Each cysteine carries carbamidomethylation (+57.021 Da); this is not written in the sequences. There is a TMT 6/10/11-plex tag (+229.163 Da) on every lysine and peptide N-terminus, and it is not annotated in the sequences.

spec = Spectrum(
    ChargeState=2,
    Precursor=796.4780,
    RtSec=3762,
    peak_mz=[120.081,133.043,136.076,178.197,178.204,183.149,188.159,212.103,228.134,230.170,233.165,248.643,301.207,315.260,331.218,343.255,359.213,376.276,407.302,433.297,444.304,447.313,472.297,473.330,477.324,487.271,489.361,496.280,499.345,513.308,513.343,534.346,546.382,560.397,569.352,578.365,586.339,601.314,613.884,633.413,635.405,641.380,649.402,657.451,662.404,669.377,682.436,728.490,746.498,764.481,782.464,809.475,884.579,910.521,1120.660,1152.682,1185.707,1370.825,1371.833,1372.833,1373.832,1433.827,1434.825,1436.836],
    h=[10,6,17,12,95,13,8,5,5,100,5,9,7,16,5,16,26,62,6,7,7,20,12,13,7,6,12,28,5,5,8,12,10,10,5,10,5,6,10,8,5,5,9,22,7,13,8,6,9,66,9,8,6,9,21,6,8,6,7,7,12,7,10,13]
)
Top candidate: ELPLTFGAGTK
Estimated probability: 50%
Also possible: EIPLTFGAGTK (prob. 50%)
Fragment matches for the first candidate: 120.08: imm F, 230.17: intact tag, 331.22: a1, 359.21: b1, 376.28: y1, 444.30: a2, 472.30: b2, 477.32: y2, 534.35: y3, 569.35: b3, 662.40: y5, 682.44: b4, 809.48: y6, 910.52: y7, 1120.66: y9

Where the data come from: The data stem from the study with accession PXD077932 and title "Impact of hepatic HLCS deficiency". The sample under study is from Mus musculus. The sample: run type: fraction series; material: liver; genotype: Hlcs floxed; time: 24 h fasted; tmt mix: eGFP-injected control and iCre-injected Hlcs liver knockout; fraction: 10. Digestion of the proteins employed trypsin. The fragmentation method was HCD, and the measurements were made on Orbitrap Fusion Lumos.